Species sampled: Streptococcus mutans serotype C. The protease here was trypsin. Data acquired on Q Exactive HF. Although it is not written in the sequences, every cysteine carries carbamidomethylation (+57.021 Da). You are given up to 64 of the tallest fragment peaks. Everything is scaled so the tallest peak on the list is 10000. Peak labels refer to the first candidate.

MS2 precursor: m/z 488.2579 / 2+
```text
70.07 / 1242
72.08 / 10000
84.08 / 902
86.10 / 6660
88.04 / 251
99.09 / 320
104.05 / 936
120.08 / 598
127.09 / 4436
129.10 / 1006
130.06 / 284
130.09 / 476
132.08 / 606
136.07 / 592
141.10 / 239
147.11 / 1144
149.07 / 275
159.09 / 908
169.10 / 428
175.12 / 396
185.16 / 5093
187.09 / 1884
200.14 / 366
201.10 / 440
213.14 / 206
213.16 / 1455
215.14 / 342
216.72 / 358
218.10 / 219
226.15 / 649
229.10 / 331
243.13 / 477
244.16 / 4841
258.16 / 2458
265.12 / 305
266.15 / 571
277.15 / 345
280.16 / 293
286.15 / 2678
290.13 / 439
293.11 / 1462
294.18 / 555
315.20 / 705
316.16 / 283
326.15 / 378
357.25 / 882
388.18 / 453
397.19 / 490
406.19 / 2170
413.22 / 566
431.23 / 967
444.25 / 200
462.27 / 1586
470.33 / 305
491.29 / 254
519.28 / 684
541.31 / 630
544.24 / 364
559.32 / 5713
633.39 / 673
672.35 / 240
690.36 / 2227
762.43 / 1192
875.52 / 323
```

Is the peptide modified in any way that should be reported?
No reportable modification.

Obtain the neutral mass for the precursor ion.
Taking the proton mass 1.00728 off the m/z and then multiplying by 2 gives 974.501 Da.

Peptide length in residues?
Its length is 8 residues.

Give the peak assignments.
immonium P	70.07
immonium V	72.08
immonium K-NH3	84.08
immonium M	104.05
immonium F	120.08
y1-H2O	129.10
y1-NH3	130.09
y1	147.11
immonium W	159.09
a2	258.16
int(PPA)	266.15
y2-NH3	277.15
y5++	280.16
b2	286.15
y2	294.18
int(PAF)	316.16
int(MPP)	326.15
int(MPPA)	397.19
int(PPAF)	413.22
y4-H2O	444.25
y4	462.27
y5	559.32
y6	690.36

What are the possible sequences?
VWMPPAFK [0.99]
Looks chimeric with: VLEYLLPK (2+), giving b2 213.16, y2 244.16, y3 357.25, y4 470.33, y5 633.39, y6 762.43, y7 875.52